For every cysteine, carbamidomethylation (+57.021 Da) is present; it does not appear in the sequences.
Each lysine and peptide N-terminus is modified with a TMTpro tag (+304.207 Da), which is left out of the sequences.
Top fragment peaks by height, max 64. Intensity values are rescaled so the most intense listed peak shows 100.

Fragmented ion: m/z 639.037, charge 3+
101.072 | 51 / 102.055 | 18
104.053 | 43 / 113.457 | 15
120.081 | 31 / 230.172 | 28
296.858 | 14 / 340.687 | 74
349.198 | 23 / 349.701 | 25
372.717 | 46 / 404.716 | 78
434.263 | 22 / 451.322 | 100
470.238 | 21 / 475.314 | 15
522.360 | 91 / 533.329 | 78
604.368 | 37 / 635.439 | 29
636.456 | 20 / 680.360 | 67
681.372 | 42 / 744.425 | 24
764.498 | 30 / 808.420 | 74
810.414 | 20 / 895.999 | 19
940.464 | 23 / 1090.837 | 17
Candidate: EVM(+15.99)QMLVELAK
Reliability: 0.99
Not ruled out: none
PTMs: oxidation on M3 | Molecular formula: C72[13C]14H149N15[15N]4O24S2 | Explained intensity: 53% | Bond coverage: 8 of 10 | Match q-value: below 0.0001 | Neutral mass: 1914.089 Da | Order taken from the database: M5-V7
Assigned peaks: imm. Q at 101.072; imm. E at 102.055; imm. M at 104.053; b1 at 434.263; y1 at 451.322; y2 at 522.360; b2 at 533.329; y3 at 635.439; b3 at 680.360; b4-CH4SO at 744.425; y4 at 764.498; b4 at 808.420

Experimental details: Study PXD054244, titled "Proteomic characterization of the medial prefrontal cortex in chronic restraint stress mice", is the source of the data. Sampled organism(s): Mus musculus. Recorded for this sample: material: medial prefrontal cortex. Enzyme used for proteolysis: trypsin. Spectra were acquired on Orbitrap Fusion Lumos.